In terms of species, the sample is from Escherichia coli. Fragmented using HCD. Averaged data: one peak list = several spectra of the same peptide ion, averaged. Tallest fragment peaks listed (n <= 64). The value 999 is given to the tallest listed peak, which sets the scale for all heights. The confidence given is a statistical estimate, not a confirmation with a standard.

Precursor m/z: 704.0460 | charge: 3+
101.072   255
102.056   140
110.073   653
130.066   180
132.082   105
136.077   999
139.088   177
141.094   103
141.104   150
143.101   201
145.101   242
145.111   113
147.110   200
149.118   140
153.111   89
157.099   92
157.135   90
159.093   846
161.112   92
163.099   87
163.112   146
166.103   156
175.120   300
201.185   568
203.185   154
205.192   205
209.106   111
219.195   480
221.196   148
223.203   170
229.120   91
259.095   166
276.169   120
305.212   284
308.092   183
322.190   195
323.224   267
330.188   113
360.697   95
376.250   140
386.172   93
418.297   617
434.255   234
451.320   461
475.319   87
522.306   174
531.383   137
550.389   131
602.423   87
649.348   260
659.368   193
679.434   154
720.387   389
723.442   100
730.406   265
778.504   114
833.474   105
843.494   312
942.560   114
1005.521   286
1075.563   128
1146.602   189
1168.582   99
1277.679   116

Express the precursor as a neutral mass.
Taking the proton mass 1.00728 off the m/z and then multiplying by 3 gives 2109.116 Da.

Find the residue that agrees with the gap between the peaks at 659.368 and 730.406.
The gap equals 71.038 and corresponds to alanine (A), which has a residue mass of 71.037.

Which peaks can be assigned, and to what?
- 175.120: y_1
- 522.306: y_4
- 659.368: y_5
- 330.188: y_5^2
- 730.406: y_6
- 843.494: y_7
- 942.560: y_8
- 1277.679: y_11
- 434.255: b_1
- 649.348: b_3
- 720.387: b_4
- 833.474: b_5
- 1005.521: b_7
- 1168.582: b_8
- 322.190: LAH internal
- 101.072: imm Q
- 102.056: imm E
- 110.073: imm H
- 136.077: imm Y
- 305.212: whole tag

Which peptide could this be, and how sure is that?
1) [iTRAQ8plex]-ESQAIGDYVLAHAYLR [0.99]